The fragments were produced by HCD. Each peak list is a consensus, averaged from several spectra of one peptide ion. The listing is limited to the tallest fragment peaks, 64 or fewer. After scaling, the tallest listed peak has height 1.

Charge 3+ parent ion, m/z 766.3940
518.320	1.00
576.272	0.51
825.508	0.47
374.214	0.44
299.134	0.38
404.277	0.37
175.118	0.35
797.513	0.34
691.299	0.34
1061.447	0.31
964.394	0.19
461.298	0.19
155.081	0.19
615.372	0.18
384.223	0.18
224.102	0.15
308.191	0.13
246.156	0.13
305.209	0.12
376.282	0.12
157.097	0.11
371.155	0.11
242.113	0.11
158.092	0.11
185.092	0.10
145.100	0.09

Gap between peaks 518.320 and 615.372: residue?
The step is 97.052; proline (P) has residue mass 97.053 and matches it.

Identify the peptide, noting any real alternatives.
* [+304.2054]-VGGPPLPSGGLPGTDN[+0.9840]SDQAR - 0.99

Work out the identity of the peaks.
- internal GP, 155.081
- internal PS-CO, 157.097
- y1-NH3, 158.092
- y1, 175.118
- internal PS, 185.092
- internal PSG-H2O, 224.102
- internal PSG, 242.113
- y2, 246.156
- internal PSGG, 299.134
- cleaved tag, 305.209
- internal PPL, 308.191
- internal PGTD, 371.155
- y3, 374.214
- a1, 376.282
- b1, 404.277
- b2, 461.298
- b3, 518.320
- y5, 576.272
- b4, 615.372
- y6, 691.299
- a6, 797.513
- b6, 825.508
- y9, 964.394
- y10, 1061.447

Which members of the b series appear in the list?
b1, b2, b3, b4 and b6.

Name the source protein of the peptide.
Oxygen-evolving enhancer protein 3-2, chloroplastic (PSBQ2, Q41932), residues 89 to 109.